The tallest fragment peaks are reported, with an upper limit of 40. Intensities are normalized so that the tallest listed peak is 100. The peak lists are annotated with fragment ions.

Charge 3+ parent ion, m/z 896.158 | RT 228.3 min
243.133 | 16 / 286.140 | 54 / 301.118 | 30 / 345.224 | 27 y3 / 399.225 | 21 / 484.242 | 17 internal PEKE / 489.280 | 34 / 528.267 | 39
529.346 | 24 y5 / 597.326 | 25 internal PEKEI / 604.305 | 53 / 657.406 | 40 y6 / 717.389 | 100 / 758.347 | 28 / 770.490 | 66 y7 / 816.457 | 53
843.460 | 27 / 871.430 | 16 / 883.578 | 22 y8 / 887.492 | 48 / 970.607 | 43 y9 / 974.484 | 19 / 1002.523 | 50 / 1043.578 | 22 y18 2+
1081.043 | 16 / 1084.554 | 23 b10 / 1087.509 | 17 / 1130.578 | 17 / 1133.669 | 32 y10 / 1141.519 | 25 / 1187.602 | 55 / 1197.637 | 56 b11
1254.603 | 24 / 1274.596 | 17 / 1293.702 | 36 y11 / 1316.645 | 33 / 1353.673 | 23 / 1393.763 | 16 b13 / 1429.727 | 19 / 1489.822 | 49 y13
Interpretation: VSLTEAPEKEIPVC[Carbamidomethyl]YSILQALGLR (90%)
Formula: C120H200N30O37S
Theoretical neutral mass: 2685.4411 Da
Bonds covered: 11 of 23
Observed mass: 2685.452 Da
Residues the ladder does not order: V1-A6, P7-E10, P12-V13, A20-L21, G22-R24

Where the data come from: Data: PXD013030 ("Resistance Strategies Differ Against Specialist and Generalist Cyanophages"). Proteolytic enzyme: trypsin. The measurements used Q Exactive as the mass spectrometer and HCD for fragmentation.